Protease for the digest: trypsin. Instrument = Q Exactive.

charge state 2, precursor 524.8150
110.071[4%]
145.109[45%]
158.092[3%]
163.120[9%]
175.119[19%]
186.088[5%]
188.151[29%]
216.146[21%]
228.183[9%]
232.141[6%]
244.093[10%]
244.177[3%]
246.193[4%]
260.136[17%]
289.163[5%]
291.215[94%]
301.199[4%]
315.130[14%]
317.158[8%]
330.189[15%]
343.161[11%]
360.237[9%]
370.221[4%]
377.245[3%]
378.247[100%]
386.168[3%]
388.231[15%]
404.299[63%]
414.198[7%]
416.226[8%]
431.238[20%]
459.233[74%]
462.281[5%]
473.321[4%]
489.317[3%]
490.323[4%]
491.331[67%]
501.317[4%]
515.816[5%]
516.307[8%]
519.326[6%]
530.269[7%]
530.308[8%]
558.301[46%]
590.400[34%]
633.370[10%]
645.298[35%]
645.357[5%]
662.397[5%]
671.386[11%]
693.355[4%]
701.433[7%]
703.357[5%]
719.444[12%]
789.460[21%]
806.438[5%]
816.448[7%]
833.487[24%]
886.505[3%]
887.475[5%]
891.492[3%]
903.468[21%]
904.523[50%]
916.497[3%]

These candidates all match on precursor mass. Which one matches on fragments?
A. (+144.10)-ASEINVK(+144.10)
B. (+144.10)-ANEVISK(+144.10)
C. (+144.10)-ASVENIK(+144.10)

B, (+144.10)-ANEVISK(+144.10). Matches (b and y ions) = 3 for A, 11 for B and 4 for C.

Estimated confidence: 99%
Peak assignments:
145.109  intact tag
188.151  a(1)
216.146  b(1)
244.093  NE internal
291.215  y(1)
330.189  b(2)
343.161  NEV internal
360.237  y(2)-H2O
378.247  y(2)
431.238  a(3)
459.233  b(3)
473.321  y(3)-H2O
491.331  y(3)
515.816  precursor-H2O 2+
516.307  precursor-NH3 2+
530.308  a(4)
558.301  b(4)
590.400  y(4)
671.386  b(5)
701.433  y(5)-H2O
719.444  y(5)
833.487  y(6)